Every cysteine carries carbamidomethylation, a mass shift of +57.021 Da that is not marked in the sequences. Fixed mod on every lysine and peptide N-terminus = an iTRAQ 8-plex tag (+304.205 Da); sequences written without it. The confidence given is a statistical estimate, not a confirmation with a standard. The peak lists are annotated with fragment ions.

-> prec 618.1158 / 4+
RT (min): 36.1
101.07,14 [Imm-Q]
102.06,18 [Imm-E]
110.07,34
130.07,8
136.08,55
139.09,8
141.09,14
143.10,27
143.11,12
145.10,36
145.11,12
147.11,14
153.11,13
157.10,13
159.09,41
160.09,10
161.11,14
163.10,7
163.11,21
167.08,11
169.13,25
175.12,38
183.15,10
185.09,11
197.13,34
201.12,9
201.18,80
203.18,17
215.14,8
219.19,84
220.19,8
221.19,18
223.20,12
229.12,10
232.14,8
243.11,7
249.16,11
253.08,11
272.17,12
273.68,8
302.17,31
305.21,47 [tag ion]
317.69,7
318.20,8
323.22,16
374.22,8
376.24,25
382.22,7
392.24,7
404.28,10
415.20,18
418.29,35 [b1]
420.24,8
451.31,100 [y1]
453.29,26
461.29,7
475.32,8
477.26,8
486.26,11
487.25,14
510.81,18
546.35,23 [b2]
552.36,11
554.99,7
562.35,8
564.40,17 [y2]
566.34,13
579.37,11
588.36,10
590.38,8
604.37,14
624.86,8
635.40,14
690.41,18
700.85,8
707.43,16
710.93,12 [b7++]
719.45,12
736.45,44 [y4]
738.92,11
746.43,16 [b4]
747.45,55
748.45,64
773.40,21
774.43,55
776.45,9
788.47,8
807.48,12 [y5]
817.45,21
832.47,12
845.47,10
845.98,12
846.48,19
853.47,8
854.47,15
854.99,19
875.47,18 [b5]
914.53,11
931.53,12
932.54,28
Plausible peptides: {"LQAEELKNQAGDLK": "90%"}
Mods: only the fixed ones
Protein: Laminin subunit beta-1 (C7M84_007646, A0A423TBN1)
Observed mass: 2468.434 Da

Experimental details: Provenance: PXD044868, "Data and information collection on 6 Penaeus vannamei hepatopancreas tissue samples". Organism(s): Penaeus vannamei. Sample conditions: material: hepatopancreas; treatment: white spot syndrome virus infection; time: 12 h post infection. Protease for the digest: trypsin. Spectra from Q Exactive HF.